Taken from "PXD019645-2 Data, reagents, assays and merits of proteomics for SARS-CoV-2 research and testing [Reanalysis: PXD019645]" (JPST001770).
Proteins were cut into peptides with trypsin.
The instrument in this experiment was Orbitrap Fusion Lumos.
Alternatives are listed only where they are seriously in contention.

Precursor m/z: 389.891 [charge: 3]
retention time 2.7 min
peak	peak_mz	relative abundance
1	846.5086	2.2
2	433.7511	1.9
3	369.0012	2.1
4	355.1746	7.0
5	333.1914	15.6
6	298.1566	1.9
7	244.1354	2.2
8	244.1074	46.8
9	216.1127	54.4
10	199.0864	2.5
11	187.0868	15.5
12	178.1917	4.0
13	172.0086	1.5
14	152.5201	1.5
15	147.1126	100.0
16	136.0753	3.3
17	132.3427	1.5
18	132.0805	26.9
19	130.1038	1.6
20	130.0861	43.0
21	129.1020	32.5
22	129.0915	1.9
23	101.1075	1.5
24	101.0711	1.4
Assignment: not identified